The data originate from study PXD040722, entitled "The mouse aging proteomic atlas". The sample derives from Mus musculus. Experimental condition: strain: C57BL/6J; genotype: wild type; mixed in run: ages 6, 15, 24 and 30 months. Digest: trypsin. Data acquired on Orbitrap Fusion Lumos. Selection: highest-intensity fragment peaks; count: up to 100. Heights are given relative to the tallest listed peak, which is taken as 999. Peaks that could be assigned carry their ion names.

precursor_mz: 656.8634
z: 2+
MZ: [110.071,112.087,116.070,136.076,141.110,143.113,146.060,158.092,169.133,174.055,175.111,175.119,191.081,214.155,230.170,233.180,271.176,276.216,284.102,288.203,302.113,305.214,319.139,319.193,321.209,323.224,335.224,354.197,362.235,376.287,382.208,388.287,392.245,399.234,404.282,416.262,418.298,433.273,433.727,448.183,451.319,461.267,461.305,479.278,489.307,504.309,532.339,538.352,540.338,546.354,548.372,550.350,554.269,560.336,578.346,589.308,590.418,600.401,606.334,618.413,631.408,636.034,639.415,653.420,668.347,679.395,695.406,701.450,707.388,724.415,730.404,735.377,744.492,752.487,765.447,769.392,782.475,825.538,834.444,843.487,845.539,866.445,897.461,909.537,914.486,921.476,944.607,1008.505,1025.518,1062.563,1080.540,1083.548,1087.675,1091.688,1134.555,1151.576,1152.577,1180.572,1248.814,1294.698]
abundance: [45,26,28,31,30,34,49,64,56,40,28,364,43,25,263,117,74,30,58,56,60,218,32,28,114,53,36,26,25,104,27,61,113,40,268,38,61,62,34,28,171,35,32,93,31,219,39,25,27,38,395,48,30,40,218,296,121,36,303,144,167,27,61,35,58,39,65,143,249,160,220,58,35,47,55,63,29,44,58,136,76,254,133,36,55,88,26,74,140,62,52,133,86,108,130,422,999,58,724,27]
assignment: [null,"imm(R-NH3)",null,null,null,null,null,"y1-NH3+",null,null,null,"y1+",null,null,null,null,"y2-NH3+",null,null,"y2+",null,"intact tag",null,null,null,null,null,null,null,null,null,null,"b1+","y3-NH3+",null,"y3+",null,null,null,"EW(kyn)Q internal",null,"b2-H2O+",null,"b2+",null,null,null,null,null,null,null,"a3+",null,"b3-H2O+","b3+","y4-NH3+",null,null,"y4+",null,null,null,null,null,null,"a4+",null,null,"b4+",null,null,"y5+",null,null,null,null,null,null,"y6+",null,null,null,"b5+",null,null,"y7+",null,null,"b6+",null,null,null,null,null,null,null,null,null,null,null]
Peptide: (tmtpro)-SSVEW(kyn)QIR
Conf.: 0.90
Formula: C51[13C]7H94N14[15N]2O18
Calculated mass: 1311.7108 Da
Matched intensity: 26%
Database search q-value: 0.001
From protein: Argininosuccinate lyase (Asl, Q91YI0)
Residues: 446-453
Measured neutral mass: 1311.712 Da
Residues whose order the peaks leave open: none